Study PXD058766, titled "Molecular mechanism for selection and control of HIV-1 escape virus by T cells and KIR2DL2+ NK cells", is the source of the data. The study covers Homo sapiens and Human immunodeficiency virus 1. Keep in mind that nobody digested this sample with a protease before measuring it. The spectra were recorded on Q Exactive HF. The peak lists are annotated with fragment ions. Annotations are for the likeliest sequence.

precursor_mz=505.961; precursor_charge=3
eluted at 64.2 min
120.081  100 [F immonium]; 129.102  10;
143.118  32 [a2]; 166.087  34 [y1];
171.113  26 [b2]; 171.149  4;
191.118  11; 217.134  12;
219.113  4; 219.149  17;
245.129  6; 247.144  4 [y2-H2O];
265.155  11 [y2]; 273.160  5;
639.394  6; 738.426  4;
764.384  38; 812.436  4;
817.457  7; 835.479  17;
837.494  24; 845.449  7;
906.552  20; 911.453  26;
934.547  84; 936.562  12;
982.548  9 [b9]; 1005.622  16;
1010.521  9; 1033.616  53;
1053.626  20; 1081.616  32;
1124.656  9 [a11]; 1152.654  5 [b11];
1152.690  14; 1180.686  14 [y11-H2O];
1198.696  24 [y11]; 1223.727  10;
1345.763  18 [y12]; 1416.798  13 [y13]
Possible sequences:
1. VAFPPRAKDGLVVF (confidence 99%)
Calculated monoisotopic mass: 1514.8609 Da; Backbone bonds with an ion: 7 of 13; Protein: Secernin-1 (SCRN1, Q12765); Residues: 11-24; Protein's organism: Homo sapiens